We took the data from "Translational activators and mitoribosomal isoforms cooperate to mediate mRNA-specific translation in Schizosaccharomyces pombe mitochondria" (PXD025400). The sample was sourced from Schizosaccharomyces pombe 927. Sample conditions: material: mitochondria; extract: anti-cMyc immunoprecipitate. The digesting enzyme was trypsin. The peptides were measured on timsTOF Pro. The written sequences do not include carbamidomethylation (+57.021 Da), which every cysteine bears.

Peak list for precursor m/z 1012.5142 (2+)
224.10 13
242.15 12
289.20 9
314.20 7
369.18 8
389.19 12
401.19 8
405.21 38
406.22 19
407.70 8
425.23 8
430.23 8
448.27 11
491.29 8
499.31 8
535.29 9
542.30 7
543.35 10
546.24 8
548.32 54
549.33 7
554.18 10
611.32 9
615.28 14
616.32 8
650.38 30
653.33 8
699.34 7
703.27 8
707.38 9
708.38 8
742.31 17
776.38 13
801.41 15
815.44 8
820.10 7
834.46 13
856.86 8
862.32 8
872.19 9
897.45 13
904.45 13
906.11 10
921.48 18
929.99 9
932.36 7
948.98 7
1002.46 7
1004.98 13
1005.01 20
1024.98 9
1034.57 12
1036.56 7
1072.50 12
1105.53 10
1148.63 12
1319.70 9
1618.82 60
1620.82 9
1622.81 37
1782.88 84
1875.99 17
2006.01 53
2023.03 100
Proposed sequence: QLYPEMDLLSNATPYLR, high
PTMs: none; Calculated mass: 2023.0085 Da; Precursor error: +2.7 ppm; Precursor neutral mass: 2023.014 Da
Annotation:
m/z 242.15: b2
m/z 405.21: b3
m/z 548.32: y4
m/z 699.34: int(PEMDLL)
m/z 801.41: y14-H2O++
m/z 834.46: y7
m/z 904.45: y8-NH3
m/z 921.48: y8
m/z 1034.57: y9
m/z 1782.88: y15